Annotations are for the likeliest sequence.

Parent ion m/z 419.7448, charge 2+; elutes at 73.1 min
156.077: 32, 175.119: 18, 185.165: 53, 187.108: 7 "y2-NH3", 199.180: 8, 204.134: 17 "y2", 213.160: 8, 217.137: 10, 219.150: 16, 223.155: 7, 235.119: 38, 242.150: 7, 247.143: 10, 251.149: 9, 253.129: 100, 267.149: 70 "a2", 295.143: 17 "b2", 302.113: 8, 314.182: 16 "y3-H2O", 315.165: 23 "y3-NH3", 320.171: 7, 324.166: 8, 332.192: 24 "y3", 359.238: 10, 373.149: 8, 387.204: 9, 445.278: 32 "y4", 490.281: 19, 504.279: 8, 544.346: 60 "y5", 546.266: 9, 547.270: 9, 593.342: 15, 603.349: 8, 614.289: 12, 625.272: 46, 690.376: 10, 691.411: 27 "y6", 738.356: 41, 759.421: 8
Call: FFVIQGK
Assignment confidence: 99%
Modified residues: none; Theoretical neutral mass: 837.4749 Da; Precursor mass error: +0.2 ppm; Matched intensity: 35%; Backbone bonds with an ion: 5 of 6; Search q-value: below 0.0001; Protein match: Probable DNA double-strand break repair Rad50 ATPase (rad50, O67124); Protein's organism: Aquifex aeolicus; Stretches of unproven order: G6-K7

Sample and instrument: Material from Aquifex aeolicus was analysed. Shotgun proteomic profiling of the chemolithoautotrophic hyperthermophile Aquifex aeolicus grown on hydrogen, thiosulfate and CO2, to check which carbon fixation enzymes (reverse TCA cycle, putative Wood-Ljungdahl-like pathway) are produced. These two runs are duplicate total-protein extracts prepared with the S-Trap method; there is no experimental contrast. Sample details: strain: VF5; material: cells; medium: SME mineral medium with thiosulfate under H2/CO2; time: late exponential phase; extract: total protein extract (5% SDS), S-Trap digestion. The digestion used trypsin. These are HCD spectra acquired on Q Exactive.